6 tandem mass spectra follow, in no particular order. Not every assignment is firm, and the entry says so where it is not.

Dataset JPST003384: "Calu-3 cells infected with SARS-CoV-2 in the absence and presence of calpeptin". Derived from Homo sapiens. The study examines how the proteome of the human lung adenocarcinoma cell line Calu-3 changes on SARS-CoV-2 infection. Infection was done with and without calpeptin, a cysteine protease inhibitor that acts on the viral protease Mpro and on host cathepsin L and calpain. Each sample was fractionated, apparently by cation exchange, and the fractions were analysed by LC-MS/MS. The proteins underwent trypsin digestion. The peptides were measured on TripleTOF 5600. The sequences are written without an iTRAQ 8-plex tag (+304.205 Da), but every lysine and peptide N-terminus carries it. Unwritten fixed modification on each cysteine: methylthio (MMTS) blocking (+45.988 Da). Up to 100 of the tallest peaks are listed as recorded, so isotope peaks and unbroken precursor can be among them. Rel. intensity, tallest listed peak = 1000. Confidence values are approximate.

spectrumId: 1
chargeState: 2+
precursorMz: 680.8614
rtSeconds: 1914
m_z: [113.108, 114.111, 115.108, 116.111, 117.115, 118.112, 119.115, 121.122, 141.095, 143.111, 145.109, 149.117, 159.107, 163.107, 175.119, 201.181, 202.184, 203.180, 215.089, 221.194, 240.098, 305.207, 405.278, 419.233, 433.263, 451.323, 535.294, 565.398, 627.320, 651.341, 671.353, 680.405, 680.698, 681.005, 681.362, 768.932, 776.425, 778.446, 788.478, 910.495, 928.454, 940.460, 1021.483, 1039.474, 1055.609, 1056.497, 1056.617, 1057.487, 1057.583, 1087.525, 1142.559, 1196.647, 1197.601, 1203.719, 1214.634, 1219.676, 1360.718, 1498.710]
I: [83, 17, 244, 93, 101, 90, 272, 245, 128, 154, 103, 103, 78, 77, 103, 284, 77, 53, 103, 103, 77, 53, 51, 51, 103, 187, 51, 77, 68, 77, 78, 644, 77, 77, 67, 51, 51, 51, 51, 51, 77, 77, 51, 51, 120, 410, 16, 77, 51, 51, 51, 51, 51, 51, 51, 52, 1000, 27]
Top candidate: QEQSYFVR - 0.90
Chemical formula: C54[13C]7H93N16[15N]O18 | Protein match: Perilipin-3 (PLIN3, O60664)
Explained peaks: 1360.72 precursor, 119.12 reporter, 121.12 reporter, 115.11 reporter, 175.12 y1, 433.26 b1, 117.12 reporter, 116.11 reporter, 118.11 reporter, 113.11 reporter, 671.35 y5, 928.45 y7, 940.46 b5, 405.28 a1, 1087.53 b6, 114.11 reporter

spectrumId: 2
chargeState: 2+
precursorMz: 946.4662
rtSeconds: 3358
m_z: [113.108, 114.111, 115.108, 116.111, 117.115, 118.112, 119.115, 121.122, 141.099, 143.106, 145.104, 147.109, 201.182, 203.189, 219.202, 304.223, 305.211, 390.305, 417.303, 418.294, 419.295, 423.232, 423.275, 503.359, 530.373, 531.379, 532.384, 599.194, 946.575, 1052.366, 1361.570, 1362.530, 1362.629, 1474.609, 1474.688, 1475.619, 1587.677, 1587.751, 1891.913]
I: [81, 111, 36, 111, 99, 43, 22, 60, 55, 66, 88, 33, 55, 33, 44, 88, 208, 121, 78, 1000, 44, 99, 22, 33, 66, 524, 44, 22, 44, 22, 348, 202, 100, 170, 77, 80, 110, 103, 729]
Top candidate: IIPGFMCQGGDFTR - 0.60
Explained peaks: 418.29 b1, 1891.91 precursor, 531.38 b2, 305.21 cleaved tag, 1474.61 y13, 390.31 a1, 116.11 reporter, 114.11 reporter, 117.12 reporter, 423.23 y3, 113.11 reporter, 1475.62 y13 M+1, 121.12 reporter, 419.30 b1 M+1, 532.38 b2 M+1, 118.11 reporter, 115.11 reporter, 119.12 reporter

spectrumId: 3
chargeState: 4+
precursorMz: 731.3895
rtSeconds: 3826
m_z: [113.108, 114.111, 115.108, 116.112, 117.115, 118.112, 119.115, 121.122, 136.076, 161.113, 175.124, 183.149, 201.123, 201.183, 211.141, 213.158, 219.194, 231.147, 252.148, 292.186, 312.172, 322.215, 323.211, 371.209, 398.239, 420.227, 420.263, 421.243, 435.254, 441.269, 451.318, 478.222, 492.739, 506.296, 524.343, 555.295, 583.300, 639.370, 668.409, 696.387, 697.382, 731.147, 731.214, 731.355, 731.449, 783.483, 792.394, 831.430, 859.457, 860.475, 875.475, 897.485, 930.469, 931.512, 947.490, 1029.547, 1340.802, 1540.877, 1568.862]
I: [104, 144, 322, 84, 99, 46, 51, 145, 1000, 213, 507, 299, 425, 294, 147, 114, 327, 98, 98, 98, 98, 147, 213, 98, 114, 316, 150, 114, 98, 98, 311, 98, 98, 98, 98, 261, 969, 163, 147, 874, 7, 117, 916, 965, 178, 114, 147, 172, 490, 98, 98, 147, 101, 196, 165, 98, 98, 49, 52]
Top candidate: DYIYAVTPLLEDALMDRDLVHR - 0.90
Chemical formula: C124[13C]7H208N33[15N]O39S | Protein match: Splicing factor 3B subunit 1 (SF3B1, O75533)
Explained peaks: 136.08 immonium Y, 583.30 b2, 696.39 b3, 859.46 b4, 115.11 reporter, 555.30 a2, 947.49 y16^2, 639.37 y5, 121.12 reporter, 114.11 reporter, 398.24 y6^2, 113.11 reporter, 930.47 b5, 117.12 reporter, 312.17 y2, 1029.55 b6, 116.11 reporter, 119.12 reporter, 118.11 reporter

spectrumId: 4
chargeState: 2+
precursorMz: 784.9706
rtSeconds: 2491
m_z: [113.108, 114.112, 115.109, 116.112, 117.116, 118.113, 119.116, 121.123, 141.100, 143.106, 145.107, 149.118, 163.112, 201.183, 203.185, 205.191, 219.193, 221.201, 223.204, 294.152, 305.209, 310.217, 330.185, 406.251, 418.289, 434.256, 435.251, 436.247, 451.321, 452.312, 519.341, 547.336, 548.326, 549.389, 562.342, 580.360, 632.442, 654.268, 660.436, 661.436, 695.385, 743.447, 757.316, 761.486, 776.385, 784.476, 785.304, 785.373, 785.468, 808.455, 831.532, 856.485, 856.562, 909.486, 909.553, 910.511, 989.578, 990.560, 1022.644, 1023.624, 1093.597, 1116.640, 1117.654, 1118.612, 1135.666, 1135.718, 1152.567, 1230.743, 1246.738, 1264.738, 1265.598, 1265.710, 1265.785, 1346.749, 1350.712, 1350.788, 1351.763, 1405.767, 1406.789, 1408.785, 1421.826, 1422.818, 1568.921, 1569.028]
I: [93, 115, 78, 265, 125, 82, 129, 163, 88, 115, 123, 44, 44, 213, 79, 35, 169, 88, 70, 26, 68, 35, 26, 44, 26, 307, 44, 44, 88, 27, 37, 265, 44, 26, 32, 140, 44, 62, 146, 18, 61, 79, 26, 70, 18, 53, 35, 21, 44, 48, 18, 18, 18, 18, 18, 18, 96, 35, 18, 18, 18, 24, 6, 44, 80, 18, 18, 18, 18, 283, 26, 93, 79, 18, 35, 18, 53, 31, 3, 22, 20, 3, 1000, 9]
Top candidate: ELLTLDEK - 0.99
Chemical formula: C56[13C]14H121N15[15N]2O22 | Protein match: Small ribosomal subunit protein uS4 (RPS9, P46781)
Explained peaks: 434.26 b1, 547.34 b2, 116.11 reporter, 121.12 reporter, 660.44 b3, 580.36 y2, 119.12 reporter, 117.12 reporter, 114.11 reporter, 989.58 b6, 113.11 reporter, 451.32 y1, 118.11 reporter, 1135.67 y7, 743.45 b4-H2O, 115.11 reporter, 761.49 b4, 695.39 y3, 808.46 y4, 1118.61 b7, 406.25 a1, 519.34 a2, 562.34 y2-H2O, 661.44 b3 M+1, 856.56 b5-H2O

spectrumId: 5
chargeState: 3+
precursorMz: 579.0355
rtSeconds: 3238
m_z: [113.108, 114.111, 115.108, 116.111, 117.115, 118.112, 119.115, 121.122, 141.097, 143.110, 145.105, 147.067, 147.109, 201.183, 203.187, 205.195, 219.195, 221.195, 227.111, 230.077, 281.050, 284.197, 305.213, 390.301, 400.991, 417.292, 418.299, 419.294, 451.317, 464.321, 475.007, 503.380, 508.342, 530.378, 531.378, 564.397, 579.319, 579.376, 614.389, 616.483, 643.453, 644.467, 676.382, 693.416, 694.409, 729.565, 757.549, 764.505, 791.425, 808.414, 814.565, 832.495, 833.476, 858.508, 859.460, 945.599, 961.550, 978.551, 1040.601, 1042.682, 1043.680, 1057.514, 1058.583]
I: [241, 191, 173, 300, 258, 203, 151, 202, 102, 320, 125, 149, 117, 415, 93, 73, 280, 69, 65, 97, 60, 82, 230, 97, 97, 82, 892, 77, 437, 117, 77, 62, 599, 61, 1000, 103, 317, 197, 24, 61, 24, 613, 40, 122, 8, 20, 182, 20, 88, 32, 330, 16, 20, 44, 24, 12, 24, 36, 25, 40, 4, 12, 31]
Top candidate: ILLLGLDNAGK - 0.50 / ILILGLDNAGK - 0.50
Mass alone cannot separate the I and L versions.
Explained peaks for the first candidate: 531.38 b2, 418.30 b1, 644.47 b3, 508.34 y2, 451.32 y1, 814.57 b5, 116.11 reporter, 117.12 reporter, 113.11 reporter, 305.21 cleaved tag, 118.11 reporter, 121.12 reporter, 114.11 reporter, 757.55 b4, 115.11 reporter, 119.12 reporter, 693.42 y4, 230.08 int DN, 390.30 a1, 791.43 y5-NH3, 284.20 int LLG, 503.38 a2, 676.38 y4-NH3, 1042.68 b7, 978.55 y7, 1043.68 b7 M+1

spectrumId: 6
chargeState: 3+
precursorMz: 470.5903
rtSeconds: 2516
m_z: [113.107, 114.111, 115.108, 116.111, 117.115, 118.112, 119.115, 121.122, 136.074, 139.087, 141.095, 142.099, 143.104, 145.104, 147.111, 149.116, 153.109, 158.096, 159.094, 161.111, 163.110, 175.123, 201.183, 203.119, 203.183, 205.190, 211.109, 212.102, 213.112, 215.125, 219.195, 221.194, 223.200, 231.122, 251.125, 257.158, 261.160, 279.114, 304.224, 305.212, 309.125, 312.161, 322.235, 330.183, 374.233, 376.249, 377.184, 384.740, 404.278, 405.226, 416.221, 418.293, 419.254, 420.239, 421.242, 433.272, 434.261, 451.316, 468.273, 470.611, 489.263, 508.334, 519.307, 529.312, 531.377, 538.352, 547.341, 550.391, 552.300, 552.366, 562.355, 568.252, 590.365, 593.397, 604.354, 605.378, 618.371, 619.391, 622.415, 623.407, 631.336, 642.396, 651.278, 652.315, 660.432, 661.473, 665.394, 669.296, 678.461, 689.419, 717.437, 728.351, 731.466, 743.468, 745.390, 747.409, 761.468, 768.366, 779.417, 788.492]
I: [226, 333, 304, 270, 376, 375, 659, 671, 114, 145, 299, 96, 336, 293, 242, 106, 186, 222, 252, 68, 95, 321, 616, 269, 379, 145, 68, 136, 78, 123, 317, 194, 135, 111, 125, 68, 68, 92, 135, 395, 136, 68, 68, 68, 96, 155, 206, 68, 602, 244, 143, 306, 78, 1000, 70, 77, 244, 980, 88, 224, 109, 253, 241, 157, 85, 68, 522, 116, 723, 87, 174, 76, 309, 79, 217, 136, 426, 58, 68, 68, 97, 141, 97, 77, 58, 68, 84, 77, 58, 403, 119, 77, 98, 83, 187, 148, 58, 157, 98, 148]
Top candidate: DPNNLFMVR - 0.95
Chemical formula: C55[13C]7H100N17[15N]O17S | Protein match: 26S proteasome non-ATPase regulatory subunit 2 (PSMD2, Q13200)
Explained peaks: 420.24 b1, 552.30 y4, 121.12 reporter, 119.12 reporter, 305.21 cleaved tag, 117.12 reporter, 118.11 reporter, 114.11 reporter, 175.12 y1, 115.11 reporter, 116.11 reporter, 203.12 y3^2, 405.23 y3, 113.11 reporter, 745.39 b4, 779.42 y6, 631.34 b3, 665.39 y5, 728.35 b4-NH3, 421.24 b1 M+1, 257.16 y2-NH3